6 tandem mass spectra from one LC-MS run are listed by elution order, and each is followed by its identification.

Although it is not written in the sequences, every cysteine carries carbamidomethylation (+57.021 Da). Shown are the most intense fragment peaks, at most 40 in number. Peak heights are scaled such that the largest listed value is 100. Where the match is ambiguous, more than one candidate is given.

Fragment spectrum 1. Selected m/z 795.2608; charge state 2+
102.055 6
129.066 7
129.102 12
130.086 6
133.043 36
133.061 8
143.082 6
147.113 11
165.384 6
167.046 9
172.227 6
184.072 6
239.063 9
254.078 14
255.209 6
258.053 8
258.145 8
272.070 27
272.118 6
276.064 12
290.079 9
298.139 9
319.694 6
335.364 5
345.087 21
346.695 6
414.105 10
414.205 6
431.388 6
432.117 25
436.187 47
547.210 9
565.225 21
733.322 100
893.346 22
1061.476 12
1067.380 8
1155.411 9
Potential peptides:
1. (ac)-SCCSCCPAECEK (0.99)
Explained intensity: 60%
Backbone bonds with an ion: 6 of 11
From protein: Metallothionein-3 (MT3, P25713)
Peaks accounted for: y1 at 147.113; y3 at 436.187; y4 at 565.225; y6 at 733.322; y7 at 893.346; b2 at 290.079; y1-H2O at 129.102; y1-NH3 at 130.086; y2-H2O at 258.145; y4-H2O at 547.210; b2-H2O at 272.070; a1 at 102.055; internal PAE at 298.139; C(cam) immonium at 133.043

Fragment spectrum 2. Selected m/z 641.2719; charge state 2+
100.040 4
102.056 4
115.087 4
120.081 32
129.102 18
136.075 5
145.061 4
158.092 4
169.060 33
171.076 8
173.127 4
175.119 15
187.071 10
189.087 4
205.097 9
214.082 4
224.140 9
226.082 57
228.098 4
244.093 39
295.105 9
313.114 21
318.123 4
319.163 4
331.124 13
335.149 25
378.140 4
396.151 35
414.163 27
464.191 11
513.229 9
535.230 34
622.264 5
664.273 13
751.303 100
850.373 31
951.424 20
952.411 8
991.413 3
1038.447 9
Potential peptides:
1. (ac)-GSGSTVSEAECR (0.99)
Explained intensity: 76%
Backbone bonds with an ion: 11 of 11
From protein: PHD finger protein 24 (PHF24, Q9UPV7)
Peaks accounted for: y1 at 175.119; y2 at 335.149; y3 at 464.191; y4 at 535.230; y5 at 664.273; y6 at 751.303; y7 at 850.373; y8 at 951.424; y9 at 1038.447; b1 at 100.040; b2 at 187.071; b3 at 244.093; b4 at 331.124; y1-NH3 at 158.092; y2-NH3 at 318.123; b2-H2O at 169.060; b3-H2O at 226.082; b4-H2O at 313.114; b5-H2O at 414.163; b6-H2O at 513.229; internal SG at 145.061; internal ST-H2O at 171.076; internal ST at 189.087; E immonium at 102.056

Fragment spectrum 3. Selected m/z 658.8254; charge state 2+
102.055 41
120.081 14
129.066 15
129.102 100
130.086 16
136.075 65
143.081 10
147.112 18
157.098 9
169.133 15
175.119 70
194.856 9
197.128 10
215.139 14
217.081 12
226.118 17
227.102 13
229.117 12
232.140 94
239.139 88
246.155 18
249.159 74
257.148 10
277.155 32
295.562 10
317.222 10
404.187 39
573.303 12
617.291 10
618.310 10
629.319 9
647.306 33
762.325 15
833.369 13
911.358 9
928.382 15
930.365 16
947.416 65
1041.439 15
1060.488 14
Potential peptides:
1. (ac)-TIINADKDGDGR (0.99)
Explained intensity: 41%
Backbone bonds with an ion: 8 of 11
From protein: Calcineurin subunit B type 1 (PPP3R1, P63098)
Peaks accounted for: y1 at 175.119; y2 at 232.140; y4 at 404.187; y6 at 647.306; y7 at 762.325; y8 at 833.369; y9 at 947.416; y10 at 1060.488; b2 at 257.148; b2-H2O at 239.139

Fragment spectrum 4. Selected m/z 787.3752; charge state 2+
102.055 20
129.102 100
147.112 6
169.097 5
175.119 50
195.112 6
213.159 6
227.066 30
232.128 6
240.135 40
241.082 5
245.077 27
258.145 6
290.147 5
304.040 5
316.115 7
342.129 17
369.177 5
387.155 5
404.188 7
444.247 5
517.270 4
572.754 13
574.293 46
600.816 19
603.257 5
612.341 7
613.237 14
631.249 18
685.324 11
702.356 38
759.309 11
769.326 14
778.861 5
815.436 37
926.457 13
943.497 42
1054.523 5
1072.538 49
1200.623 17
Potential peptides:
1. (carb)-SNEKEQLQGLNDR (0.90)
Explained intensity: 57%
Backbone bonds with an ion: 10 of 12
From protein: Neurofilament medium polypeptide (NEFM, P07197)
Peaks accounted for: y1 at 175.119; y2 at 290.147; y3 at 404.188; y4 at 517.270; y5 at 574.293; y6 at 702.356; y7 at 815.436; y8 at 943.497; y9 at 1072.538; y10 at 1200.623; y10^2+ at 600.816; y6-NH3 at 685.324; y8-NH3 at 926.457; y9-H2O at 1054.523; precursor-NH3^2+ at 778.861; internal EK-H2O at 240.135; internal EK at 258.145; E immonium at 102.055

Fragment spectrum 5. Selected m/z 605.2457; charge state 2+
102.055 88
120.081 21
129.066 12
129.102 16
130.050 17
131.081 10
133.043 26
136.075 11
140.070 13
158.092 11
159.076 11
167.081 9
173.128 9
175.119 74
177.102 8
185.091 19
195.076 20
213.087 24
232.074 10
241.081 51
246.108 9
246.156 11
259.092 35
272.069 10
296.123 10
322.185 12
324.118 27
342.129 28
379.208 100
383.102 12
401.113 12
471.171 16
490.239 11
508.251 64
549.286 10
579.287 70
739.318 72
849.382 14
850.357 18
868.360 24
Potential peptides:
1. (pyro)-QTEECAEGFR (0.99)
Explained intensity: 80%
Backbone bonds with an ion: 8 of 9
From protein: L-fucose kinase (FCSK, Q8N0W3)
Peaks accounted for: y1 at 175.119; y2 at 322.185; y3 at 379.208; y4 at 508.251; y5 at 579.287; y6 at 739.318; y7 at 868.360; b2 at 213.087; b3 at 342.129; b4 at 471.171; y1-NH3 at 158.092; y4-H2O at 490.239; y7-H2O at 850.357; b2-H2O at 195.076; b3-H2O at 324.118; a2 at 185.091; internal CA at 232.074; internal EE-H2O at 241.081; internal EE at 259.092; E immonium at 102.055; F immonium at 120.081; C(cam) immonium at 133.043

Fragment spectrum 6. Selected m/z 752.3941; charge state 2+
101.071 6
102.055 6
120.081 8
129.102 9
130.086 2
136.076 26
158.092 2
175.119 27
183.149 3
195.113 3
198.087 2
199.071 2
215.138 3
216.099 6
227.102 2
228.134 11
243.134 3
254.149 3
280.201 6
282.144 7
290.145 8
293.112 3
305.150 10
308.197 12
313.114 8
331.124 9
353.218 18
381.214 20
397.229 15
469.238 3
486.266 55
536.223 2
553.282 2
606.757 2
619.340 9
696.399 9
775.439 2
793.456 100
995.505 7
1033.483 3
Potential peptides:
1. (pyro)-QGIVQSDPPIPVDR (0.99)
Explained intensity: 79%
Backbone bonds with an ion: 8 of 13
From protein: ADP-ribosylation factor-binding protein GGA3 (GGA3, Q9NZ52)
Peaks accounted for: y1 at 175.119; y2 at 290.145; y4 at 486.266; y6 at 696.399; y7 at 793.456; y7^2+ at 397.229; y9 at 995.505; b3 at 282.144; b4 at 381.214; y1-NH3 at 158.092; y4-NH3 at 469.238; y7-H2O at 775.439; y10-H2O^2+ at 553.282; a3 at 254.149; a4 at 353.218; internal PP at 195.113; internal QS-H2O at 198.087; internal QS at 216.099; internal VQ at 228.134; internal PPI at 308.197; internal QSD-H2O at 313.114; internal QSD at 331.124; internal PPIPVD at 619.340; Q immonium at 101.071

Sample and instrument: Source organism: Homo sapiens. Recorded for this sample: run type: fraction series; material: post-mortem brain tissue; clinical group: dementia; fraction: ERLIC fraction 15. For digestion, trypsin was used. Dissociation method: HCD.